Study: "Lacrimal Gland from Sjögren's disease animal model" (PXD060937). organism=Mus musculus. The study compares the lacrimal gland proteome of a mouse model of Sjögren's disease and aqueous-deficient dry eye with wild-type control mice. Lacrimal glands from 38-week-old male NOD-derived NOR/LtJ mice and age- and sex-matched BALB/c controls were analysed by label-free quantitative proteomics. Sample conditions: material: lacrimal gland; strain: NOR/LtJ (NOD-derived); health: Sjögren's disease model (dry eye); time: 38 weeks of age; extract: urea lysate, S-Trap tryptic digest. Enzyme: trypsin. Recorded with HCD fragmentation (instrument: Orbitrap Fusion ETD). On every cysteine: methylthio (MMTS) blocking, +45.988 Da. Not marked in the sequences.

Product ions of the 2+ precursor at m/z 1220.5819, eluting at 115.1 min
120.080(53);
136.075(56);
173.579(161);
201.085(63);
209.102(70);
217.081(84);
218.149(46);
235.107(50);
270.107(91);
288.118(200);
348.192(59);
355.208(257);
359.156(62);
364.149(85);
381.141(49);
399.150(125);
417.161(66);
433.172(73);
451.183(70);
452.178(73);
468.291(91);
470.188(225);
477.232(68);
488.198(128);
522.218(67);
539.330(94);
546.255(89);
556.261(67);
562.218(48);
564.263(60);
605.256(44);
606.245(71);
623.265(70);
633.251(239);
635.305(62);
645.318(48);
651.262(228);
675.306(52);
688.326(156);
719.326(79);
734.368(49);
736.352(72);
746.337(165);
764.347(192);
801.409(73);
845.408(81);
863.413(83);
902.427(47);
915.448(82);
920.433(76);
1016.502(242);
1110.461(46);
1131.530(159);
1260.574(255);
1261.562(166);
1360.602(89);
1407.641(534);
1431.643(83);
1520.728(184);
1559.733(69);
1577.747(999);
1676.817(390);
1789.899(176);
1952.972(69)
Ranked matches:
* EASEAYLVGLFEDTNLCAIHAK, almost certain
Cleavages seen: 19 of 21; Termini: one end was not made by the enzyme
Peak annotations:
1577.747  y14
1407.641  y12
1676.817  y15
355.208  y3
1260.574  y11
1016.502  y9
633.251  b6-H2O
651.262  b6
470.188  b5-H2O
288.118  b3
764.347  b7
1520.728  y13
1789.899  y16
746.337  b7-H2O
1131.530  y10
688.326  y6
488.198  b5
399.150  b4-H2O
539.330  y5
468.291  y4
270.107  b3-H2O
364.149  int EAY
217.081  int SE
863.413  b8
915.448  y8
845.408  b8-H2O
920.433  b9
801.409  y7
736.352  a7
209.102  int HA
623.265  a6
451.183  int SEAY
1559.733  y14-H2O
1952.972  y17
477.232  int EAYL
417.161  b4
201.085  b2
359.156  int ASEA
348.192  int AYL
136.075  Imm-Y
120.080  Imm-F
235.107  int AY
902.427  b9-H2O
218.149  y2